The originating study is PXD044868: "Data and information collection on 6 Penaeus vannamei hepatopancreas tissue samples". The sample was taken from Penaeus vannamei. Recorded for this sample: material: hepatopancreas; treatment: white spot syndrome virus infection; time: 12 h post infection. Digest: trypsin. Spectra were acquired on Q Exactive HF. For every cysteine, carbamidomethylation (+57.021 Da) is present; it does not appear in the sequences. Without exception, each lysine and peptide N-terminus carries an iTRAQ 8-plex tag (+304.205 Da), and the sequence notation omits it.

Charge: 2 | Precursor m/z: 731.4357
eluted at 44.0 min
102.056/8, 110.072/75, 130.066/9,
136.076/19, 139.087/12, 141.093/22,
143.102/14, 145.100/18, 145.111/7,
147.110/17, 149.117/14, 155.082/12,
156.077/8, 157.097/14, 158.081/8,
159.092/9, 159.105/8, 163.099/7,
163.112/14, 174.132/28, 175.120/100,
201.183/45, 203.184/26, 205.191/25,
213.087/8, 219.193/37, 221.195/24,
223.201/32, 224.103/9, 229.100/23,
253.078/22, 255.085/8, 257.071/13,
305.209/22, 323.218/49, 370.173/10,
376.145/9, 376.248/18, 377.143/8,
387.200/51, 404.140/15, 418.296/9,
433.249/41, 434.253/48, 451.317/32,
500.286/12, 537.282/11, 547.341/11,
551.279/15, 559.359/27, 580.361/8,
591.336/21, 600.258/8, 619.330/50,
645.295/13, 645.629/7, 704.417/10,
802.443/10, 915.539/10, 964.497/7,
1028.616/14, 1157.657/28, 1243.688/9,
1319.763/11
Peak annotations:
m/z 175.12: y1 +R
m/z 559.36: y5
m/z 802.44: y7 +QD
m/z 915.54: y8 +L
m/z 1028.62: y9 +L
m/z 434.25: b1 +E
m/z 547.34: b2 +L
m/z 102.06: Imm-E
Sequences that fit: {"ELLQDSALIR": "98%"}
Elemental formula: C57[13C]7H112N17[15N]O20; Explained intensity: 18%; Bonds covered: 5 of 9; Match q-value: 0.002; Source protein: Heat shock protein 75 kDa, mitochondrial (C7M84_011734, A0A3R7QK32); Protein's organism: Penaeus vannamei; Neutral mass: 1460.857 Da; Residues whose order the peaks leave open: Q4-D5, S6-I9